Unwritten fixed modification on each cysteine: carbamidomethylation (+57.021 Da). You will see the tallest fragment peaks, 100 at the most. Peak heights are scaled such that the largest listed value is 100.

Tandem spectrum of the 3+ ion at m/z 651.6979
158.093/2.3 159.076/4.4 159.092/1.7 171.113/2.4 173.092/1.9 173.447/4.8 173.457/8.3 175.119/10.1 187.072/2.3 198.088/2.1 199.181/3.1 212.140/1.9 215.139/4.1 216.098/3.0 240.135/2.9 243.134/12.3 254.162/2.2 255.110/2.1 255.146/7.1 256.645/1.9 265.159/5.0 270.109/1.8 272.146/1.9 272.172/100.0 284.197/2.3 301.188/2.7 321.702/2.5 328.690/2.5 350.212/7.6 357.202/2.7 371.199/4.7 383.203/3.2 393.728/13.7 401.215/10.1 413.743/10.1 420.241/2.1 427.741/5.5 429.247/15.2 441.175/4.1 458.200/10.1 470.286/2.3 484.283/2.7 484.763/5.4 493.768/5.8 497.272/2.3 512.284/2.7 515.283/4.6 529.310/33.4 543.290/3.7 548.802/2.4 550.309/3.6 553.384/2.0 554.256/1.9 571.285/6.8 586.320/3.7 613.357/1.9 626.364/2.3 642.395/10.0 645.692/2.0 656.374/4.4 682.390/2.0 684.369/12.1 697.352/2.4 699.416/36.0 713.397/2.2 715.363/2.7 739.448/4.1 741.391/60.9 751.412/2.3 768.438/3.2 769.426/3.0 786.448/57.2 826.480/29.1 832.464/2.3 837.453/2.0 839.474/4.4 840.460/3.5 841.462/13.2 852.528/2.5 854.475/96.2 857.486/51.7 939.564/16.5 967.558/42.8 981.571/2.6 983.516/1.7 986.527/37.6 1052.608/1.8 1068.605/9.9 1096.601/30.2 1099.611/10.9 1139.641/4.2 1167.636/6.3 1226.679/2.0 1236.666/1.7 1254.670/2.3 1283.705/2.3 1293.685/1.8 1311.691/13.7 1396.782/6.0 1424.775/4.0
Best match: DADRIIGLLEASGIKEPR
Est. probability: 0.99
Could also be: n/a
Modifications: none; Molecular formula: C84H145N25O28; Calculated mass: 1952.0691 Da; Mass error: +1.4 ppm; Cleavages seen: 16 of 17; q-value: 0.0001; Precursor neutral mass: 1952.072 Da; Stretches of unproven order: D3-R4
Annotation:
y1-NH3+	158.093
a2+	159.076
internal IG	171.113
y1+	175.119
b2+	187.072
internal ASG-H2O	198.088
internal LE-CO	215.139
internal ASG	216.098
internal LE	243.134
y2-H2O+	254.162
y2-NH3+	255.146
y4-NH3++	256.645
y4++	265.159
y2+	272.172
internal IIG	284.197
y5++	321.702
y6++	350.212
b7++	371.199
y3-H2O+	383.203
y7++	393.728
y3+	401.215
y8-H2O++	420.241
b8++	427.741
y8++	429.247
b4-NH3+	441.175
b4+	458.200
b9++	484.283
y9-H2O++	484.763
y9++	493.768
y4-NH3+	512.284
y4+	529.310
a5+	543.290
b10++	548.802
y10++	550.309
b5-NH3+	554.256
b5+	571.285
y17+++	613.357
y12-H2O++	626.364
y5+	642.395
prec-H2O+++	645.692
a6+	656.374
y6-NH3+	682.390
b6+	684.369
y6+	699.416
a7+	713.397
y14-H2O++	739.448
b7+	741.391
y7-H2O+	768.438
y7-NH3+	769.426
y7+	786.448
a8+	826.480
b16-H2O++	832.464
b8-NH3+	837.453
y8-H2O+	839.474
y8-NH3+	840.460
b16++	841.462
b8+	854.475
y8+	857.486
a9+	939.564
b9+	967.558
y9+	986.527
a10+	1068.605
b10+	1096.601
y10+	1099.611
a11+	1139.641
b11+	1167.636
a12+	1226.679
b12-H2O+	1236.666
b12+	1254.670
a13+	1283.705
b13-H2O+	1293.685
b13+	1311.691
a14+	1396.782
b14+	1424.775

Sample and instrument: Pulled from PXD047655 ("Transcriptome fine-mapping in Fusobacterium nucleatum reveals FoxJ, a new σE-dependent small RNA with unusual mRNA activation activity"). Derived from Fusobacterium nucleatum subsp. nucleatum ATCC 23726. Recorded for this sample: strain: ATCC 23726; material: cells; genome: NZ_CP028109.1. Proteolytic enzyme: trypsin. Data were collected with HCD fragmentation on Orbitrap Fusion.